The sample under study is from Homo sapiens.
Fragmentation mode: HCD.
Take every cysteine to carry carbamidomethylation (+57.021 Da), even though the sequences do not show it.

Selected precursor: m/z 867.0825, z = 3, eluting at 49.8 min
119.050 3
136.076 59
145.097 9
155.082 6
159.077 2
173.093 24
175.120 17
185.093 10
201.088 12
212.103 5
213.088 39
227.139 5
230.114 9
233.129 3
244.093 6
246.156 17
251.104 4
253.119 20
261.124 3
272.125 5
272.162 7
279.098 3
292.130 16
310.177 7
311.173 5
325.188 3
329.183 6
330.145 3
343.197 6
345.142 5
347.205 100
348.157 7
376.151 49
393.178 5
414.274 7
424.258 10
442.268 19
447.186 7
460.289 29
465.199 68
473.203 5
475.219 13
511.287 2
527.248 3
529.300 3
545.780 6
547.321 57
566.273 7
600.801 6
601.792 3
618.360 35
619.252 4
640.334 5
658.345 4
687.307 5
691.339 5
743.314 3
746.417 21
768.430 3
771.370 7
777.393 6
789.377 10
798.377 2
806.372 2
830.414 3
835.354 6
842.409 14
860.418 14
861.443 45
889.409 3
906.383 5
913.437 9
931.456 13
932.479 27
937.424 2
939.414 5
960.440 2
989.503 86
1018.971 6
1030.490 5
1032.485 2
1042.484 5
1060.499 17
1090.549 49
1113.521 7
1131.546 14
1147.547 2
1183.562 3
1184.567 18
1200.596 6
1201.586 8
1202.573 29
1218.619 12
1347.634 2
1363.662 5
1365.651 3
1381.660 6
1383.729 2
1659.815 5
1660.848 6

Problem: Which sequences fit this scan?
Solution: TAVGLSEM[Oxidation]AAEAAYQTGADQASITAR
Confidence: almost certain, 99%

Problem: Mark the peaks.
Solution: 175.120 = y1 +R; 246.156 = y2 +A; 347.205 = y3 +T; 460.289 = y4 +I; 547.321 = y5 +S; 618.360 = y6 +A; 746.417 = y7 +Q; 861.443 = y8 +D; 932.479 = y9 +A; 989.503 = y10 +G; 1090.549 = y11 +T; 545.780 = y11²⁺; 1218.619 = y12 +Q; 691.339 = y13²⁺ +Y; 173.093 = b2 +TA; 272.162 = b3 +V; 329.183 = b4 +G; 442.268 = b5 +L; 529.300 = b6 +S; 658.345 = b7 +E; 1200.596 = y12-H2O; 1201.586 = y12-NH3; 600.801 = y12-H2O²⁺; 1363.662 = y13-H2O; 155.082 = b2-H2O; 311.173 = b4-H2O; 424.258 = b5-H2O; 511.287 = b6-H2O; 640.334 = b7-H2O; 145.097 = a2; 414.274 = a5; 159.077 = internal TG; 201.088 = internal AE; 212.103 = internal QT-H2O; 230.114 = internal QT; 244.093 = internal DQ; 272.125 = internal AAE; 292.130 = internal YQ; 345.142 = internal TGAD; 393.178 = internal YQT; 136.076 = Imm-Y

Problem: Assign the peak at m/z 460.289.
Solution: The signal at m/z 460.289 corresponds to y4, namely the last 4 residues (ITAR), charge 1+.

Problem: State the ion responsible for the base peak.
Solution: The signal at m/z 347.205 is annotated y3: the last 3 residues (TAR), charge 1+.